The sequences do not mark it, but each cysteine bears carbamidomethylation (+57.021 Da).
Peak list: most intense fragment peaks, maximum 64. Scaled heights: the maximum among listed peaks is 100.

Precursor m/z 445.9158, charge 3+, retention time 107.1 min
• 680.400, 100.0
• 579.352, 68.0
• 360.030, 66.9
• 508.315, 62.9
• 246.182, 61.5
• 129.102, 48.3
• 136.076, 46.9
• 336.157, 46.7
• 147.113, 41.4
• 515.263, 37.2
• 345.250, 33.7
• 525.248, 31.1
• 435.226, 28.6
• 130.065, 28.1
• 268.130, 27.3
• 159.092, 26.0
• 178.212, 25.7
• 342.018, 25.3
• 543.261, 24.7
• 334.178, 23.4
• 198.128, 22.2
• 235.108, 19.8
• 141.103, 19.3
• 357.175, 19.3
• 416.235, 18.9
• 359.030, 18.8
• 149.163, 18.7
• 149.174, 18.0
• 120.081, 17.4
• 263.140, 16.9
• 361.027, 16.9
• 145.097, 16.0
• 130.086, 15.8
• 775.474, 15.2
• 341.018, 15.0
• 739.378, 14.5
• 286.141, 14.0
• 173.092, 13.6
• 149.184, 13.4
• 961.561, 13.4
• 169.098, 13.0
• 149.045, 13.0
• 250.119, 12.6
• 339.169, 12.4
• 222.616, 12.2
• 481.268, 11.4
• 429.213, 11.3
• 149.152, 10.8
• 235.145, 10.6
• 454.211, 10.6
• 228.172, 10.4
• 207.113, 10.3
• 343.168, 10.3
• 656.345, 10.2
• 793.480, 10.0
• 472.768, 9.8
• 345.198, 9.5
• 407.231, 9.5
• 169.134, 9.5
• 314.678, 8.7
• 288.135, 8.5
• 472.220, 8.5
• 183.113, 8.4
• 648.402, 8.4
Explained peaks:
y1	147.113
y2	246.182
y3	345.250
y4	508.315
y5	579.352
y6	680.400
y7	793.480
b2	169.098
b4	357.175
b5	543.261
b6	656.345
y1-H2O	129.102
y1-NH3	130.086
y2-H2O	228.172
y7-H2O	775.474
y8-H2O	961.561
b4-H2O	339.169
b5-H2O	525.248
b7-H2O	739.378
a2	141.103
a5	515.263
int. TA-CO	145.097
int. TA	173.092
int. AY-CO	207.113
int. AY	235.108
int. YV-CO	235.145
int. YV	263.140
int. PST-H2O	268.130
int. PST	286.141
int. TW	288.135
int. AYV	334.178
int. TAY	336.157
int. TAYV	435.226
int. PSTW	472.220
immonium Y	136.076
immonium W	159.092
Hits: {"APSTWLTAYVVK": "99%"}
Modified residues: none
Elemental formula: C64H98N14O17
Calculated monoisotopic mass: 1334.7234 Da
Backbone bonds with an ion: 9 of 11
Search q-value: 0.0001

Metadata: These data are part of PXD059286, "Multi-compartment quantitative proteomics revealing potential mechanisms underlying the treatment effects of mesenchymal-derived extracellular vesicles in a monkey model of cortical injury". The origin of the sample is Macaca mulatta. Sample details: material: depleted plasma; health: cortical injury of primary motor cortex; time: 14 days after injury (before second infusion). Enzymatic digestion was performed using trypsin. Acquired on Orbitrap Fusion Lumos with HCD.